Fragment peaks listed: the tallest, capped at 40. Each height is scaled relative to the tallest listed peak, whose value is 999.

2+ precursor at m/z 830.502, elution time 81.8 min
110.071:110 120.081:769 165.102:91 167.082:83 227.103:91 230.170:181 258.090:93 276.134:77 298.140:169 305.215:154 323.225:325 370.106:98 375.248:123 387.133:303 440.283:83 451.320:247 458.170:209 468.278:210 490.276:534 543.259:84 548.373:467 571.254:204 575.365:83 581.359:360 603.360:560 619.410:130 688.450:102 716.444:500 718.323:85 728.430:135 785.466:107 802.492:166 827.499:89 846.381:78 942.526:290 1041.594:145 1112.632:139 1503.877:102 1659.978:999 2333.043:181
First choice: [TMTpro]-YIFVDVAPK[TMTpro] (0.99)
Molecular formula: C68[13C]14H128N12[15N]4O19
Calculated monoisotopic mass: 1658.9893 Da
Share of listed intensity explained: 36%
Residues whose order the peaks leave open: none
Assignments: 451.32: y(1), 548.37: y(2), 619.41: y(3), 468.28: b(1), 581.36: b(2), 728.43: b(3), 827.50: b(4), 942.53: b(5), 1041.59: b(6), 1112.63: b(7), 440.28: a(1), 120.08: F immonium, 305.22: whole tag

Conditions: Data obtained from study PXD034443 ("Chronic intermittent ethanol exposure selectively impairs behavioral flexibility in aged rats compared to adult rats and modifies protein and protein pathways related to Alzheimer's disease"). Species: Rattus norvegicus. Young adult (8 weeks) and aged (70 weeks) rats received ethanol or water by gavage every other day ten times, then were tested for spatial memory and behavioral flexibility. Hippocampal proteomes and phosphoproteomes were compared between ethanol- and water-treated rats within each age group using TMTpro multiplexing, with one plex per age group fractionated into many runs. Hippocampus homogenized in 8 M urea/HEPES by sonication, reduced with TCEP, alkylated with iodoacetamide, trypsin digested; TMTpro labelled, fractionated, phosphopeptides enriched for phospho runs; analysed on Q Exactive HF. Sample details: material: hippocampus; time: young adult (8 weeks old at start); tmt mix: ethanol gavage and water gavage rats; fraction: 14. Proteins were cut into peptides with trypsin. Data acquired on Q Exactive HF.